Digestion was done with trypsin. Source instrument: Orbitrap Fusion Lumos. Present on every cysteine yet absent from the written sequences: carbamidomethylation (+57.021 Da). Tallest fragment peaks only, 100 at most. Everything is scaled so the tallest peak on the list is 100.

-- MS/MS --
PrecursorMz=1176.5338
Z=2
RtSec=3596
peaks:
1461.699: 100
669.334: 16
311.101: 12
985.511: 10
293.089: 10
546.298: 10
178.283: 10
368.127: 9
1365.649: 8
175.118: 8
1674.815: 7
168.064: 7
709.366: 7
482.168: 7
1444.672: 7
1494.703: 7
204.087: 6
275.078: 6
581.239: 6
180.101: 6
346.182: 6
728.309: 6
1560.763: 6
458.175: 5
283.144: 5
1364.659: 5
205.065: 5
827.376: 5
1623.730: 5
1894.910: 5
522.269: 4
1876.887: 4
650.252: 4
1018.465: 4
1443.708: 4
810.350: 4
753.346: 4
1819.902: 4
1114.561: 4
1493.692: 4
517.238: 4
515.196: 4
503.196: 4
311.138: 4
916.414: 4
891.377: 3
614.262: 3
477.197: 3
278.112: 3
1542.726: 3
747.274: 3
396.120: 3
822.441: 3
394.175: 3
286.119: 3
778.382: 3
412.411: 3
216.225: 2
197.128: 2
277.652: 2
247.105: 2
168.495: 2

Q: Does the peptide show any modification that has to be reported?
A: Yes. Present: oxidation on M3.

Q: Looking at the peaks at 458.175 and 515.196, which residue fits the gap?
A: Gap of 57.021 observed, consistent with residue mass 57.021 for glycine (G).

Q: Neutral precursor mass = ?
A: The m/z less the proton mass (1.00728), all multiplied by 2, is 2351.053 Da.

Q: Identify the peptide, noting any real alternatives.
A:
1) FYM[Oxidation]GYNVPSYEYLYNLGDK (very high, 99%)

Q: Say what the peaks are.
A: internal VP 197.128, internal M[Oxidation]G 205.065, a2 283.144, b2 311.138, b3 458.175, b4 515.196, y5 546.298, b5-CH4SO 614.262, y6 709.366, b6-CH4SO 728.309, internal PSYEYL 753.346, y7 822.441, b7-CH4SO 827.376, b7 891.377, y8 985.511, y9 1114.561, y11 1364.659, y12-H2O 1443.708, y12-NH3 1444.672, y12 1461.699, y13-H2O 1542.726, y13 1560.763, y14 1674.815, y15-H2O 1819.902, y16-H2O 1876.887, y16 1894.910

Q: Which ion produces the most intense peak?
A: m/z 1461.699 is y12: the last 12 residues (PSYEYLYNLGDK), charge 1+.

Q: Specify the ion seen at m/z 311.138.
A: The signal at m/z 311.138 is annotated b2: the first 2 residues (FY), charge 1+.

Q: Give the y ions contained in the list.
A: y5, y6, y7, y8, y9, y11, y12, y13, y14 and y16.

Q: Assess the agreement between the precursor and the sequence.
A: The calculated value is m/z 1176.5301, and the resulting error is +3.1 ppm.